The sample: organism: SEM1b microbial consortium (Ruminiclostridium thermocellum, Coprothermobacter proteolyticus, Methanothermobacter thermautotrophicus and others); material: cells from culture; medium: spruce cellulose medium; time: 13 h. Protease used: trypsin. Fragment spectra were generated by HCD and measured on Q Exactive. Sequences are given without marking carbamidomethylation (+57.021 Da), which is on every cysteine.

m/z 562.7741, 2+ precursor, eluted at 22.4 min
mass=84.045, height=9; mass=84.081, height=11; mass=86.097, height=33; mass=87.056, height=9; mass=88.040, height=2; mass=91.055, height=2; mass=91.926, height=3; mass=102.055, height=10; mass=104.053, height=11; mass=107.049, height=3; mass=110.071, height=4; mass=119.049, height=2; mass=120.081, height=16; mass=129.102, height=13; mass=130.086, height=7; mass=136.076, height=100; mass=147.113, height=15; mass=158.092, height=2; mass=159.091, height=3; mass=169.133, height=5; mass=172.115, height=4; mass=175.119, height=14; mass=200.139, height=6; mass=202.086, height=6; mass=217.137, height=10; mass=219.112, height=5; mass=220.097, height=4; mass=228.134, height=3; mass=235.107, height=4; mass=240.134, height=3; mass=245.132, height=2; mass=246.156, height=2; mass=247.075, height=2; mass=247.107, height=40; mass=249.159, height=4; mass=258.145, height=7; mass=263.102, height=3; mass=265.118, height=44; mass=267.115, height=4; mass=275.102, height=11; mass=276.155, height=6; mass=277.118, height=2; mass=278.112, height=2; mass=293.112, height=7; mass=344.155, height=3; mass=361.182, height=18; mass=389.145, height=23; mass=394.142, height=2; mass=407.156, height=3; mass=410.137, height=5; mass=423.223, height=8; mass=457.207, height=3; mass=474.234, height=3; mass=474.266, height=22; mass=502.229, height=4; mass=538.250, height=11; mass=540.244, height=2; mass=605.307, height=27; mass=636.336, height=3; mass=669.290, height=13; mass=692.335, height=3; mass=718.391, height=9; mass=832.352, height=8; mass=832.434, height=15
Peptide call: EYNLMIGER
Match probability: 99%
Other possibilities: n/a
Modifications: none | Molecular formula: C48H77N13O16S | Monoisotopic mass: 1123.5332 Da | Backbone bonds with an ion: 6 of 8
Assigned peaks:
mass=84.045, height=9, ion=imm(E-H2O); mass=84.081, height=11, ion=n/a; mass=86.097, height=33, ion=imm(L/I); mass=87.056, height=9, ion=imm(N); mass=88.040, height=2, ion=n/a; mass=91.055, height=2, ion=n/a; mass=91.926, height=3, ion=n/a; mass=102.055, height=10, ion=a1; mass=104.053, height=11, ion=imm(M); mass=107.049, height=3, ion=n/a; mass=110.071, height=4, ion=n/a; mass=119.049, height=2, ion=n/a; mass=120.081, height=16, ion=n/a; mass=129.102, height=13, ion=n/a; mass=130.086, height=7, ion=n/a; mass=136.076, height=100, ion=imm(Y); mass=147.113, height=15, ion=n/a; mass=158.092, height=2, ion=y1-NH3; mass=159.091, height=3, ion=n/a; mass=169.133, height=5, ion=n/a; mass=172.115, height=4, ion=n/a; mass=175.119, height=14, ion=y1; mass=200.139, height=6, ion=int. NL-CO; mass=202.086, height=6, ion=n/a; mass=217.137, height=10, ion=int. LM-CO; mass=219.112, height=5, ion=n/a; mass=220.097, height=4, ion=n/a; mass=228.134, height=3, ion=int. NL; mass=235.107, height=4, ion=n/a; mass=240.134, height=3, ion=n/a; mass=245.132, height=2, ion=int. LM; mass=246.156, height=2, ion=n/a; mass=247.075, height=2, ion=n/a; mass=247.107, height=40, ion=n/a; mass=249.159, height=4, ion=n/a; mass=258.145, height=7, ion=n/a; mass=263.102, height=3, ion=n/a; mass=265.118, height=44, ion=a2; mass=267.115, height=4, ion=n/a; mass=275.102, height=11, ion=b2-H2O; mass=276.155, height=6, ion=n/a; mass=277.118, height=2, ion=n/a; mass=278.112, height=2, ion=int. YN; mass=293.112, height=7, ion=b2; mass=344.155, height=3, ion=y3-NH3; mass=361.182, height=18, ion=y3; mass=389.145, height=23, ion=b3-H2O; mass=394.142, height=2, ion=n/a; mass=407.156, height=3, ion=b3; mass=410.137, height=5, ion=n/a; mass=423.223, height=8, ion=n/a; mass=457.207, height=3, ion=n/a; mass=474.234, height=3, ion=n/a; mass=474.266, height=22, ion=y4; mass=502.229, height=4, ion=b4-H2O; mass=538.250, height=11, ion=n/a; mass=540.244, height=2, ion=n/a; mass=605.307, height=27, ion=y5; mass=636.336, height=3, ion=n/a; mass=669.290, height=13, ion=n/a; mass=692.335, height=3, ion=n/a; mass=718.391, height=9, ion=y6; mass=832.352, height=8, ion=n/a; mass=832.434, height=15, ion=y7